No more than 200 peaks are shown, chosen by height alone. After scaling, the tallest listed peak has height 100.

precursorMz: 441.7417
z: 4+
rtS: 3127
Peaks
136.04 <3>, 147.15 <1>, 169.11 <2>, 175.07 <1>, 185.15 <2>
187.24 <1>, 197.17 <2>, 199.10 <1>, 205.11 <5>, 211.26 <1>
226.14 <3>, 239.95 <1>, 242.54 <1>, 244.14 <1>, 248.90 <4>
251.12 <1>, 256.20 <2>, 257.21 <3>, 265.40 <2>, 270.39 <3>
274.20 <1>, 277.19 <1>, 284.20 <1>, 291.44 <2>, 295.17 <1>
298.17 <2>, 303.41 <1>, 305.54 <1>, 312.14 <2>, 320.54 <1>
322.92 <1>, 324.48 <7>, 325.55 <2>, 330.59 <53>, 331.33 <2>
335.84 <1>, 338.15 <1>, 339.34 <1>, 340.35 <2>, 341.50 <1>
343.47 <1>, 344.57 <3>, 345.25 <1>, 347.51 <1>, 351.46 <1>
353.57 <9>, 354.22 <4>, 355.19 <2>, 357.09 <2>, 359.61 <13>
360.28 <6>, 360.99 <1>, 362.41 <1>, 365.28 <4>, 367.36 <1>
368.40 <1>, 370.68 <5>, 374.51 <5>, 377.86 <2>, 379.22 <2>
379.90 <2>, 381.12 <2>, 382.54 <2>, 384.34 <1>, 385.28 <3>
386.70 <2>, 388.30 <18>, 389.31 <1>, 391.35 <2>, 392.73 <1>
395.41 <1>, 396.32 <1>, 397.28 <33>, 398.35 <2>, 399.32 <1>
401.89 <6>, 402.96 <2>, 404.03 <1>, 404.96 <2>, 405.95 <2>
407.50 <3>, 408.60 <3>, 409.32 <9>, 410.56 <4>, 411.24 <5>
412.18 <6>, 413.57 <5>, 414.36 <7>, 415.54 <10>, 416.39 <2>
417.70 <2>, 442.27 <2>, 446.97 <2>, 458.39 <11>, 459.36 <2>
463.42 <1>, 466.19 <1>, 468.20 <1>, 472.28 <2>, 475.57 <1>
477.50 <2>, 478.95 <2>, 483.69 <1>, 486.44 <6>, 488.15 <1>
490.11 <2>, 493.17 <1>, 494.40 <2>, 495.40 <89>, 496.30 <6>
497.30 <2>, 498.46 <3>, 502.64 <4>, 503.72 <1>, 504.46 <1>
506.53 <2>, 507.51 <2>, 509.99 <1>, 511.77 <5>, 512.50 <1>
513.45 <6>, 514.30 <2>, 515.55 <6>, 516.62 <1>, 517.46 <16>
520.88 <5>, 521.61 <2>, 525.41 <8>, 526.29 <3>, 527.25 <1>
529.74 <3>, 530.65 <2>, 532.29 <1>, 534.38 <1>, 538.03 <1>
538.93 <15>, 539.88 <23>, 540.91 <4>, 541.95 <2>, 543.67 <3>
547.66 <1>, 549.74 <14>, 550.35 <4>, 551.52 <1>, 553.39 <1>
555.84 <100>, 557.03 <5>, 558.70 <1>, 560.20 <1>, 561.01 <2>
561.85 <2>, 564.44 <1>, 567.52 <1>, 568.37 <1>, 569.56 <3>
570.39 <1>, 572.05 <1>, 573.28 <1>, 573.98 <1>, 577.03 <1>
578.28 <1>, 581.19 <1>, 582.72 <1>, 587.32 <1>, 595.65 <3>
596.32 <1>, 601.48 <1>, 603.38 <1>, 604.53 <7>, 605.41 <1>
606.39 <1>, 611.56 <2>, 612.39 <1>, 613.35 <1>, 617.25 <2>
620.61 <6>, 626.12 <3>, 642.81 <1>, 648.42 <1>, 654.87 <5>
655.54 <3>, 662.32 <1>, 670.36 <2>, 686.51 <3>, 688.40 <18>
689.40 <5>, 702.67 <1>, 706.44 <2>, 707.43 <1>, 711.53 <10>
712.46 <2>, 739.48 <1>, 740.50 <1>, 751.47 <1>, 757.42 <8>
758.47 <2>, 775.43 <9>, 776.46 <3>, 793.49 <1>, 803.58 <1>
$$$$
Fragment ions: 409.32 [y3 +PHR], 706.44 [y6 +PLS], 397.28 [y7++ +S], 495.40 [y9++ +PV], 330.59 [y9+++], 538.93 [y10++ +S], 359.61 [y10+++], 412.18 [b4], 525.41 [b5 +L], 688.40 [b6 +Y], 775.43 [b7 +S], 757.42 [b7-H2O], 388.30 [b7++ or y7-H2O++], 136.04 [immonium Y], 526.29 [b5 isotope], 707.43 [y6 isotope], 758.47 [b7-H2O isotope]
Proposed sequence: SPQVLYSPVSPLSPHR [confident, 99%]
Elemental formula: C80H126N22O23
Monoisotopic mass: 1762.9366 Da
Share of listed intensity explained: 34%
Observed mass: 1762.938 Da

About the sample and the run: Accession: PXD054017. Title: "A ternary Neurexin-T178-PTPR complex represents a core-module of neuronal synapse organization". The study covers Mus musculus and Rattus norvegicus. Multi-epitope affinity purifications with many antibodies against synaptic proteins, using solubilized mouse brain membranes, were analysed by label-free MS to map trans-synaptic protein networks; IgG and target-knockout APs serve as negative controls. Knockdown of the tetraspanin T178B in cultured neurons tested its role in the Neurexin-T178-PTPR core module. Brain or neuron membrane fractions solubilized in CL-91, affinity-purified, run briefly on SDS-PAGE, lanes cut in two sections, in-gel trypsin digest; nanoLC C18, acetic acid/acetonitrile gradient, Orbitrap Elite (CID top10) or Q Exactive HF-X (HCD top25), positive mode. Experimental condition: material: brain membrane fraction; treatment: affinity purification with anti-NXPH1; method: Orbitrap Elite, CID top10. Cleaved with trypsin. The spectra were recorded with CID fragmentation. MS2 resolution: low (0.5 m/z tolerance).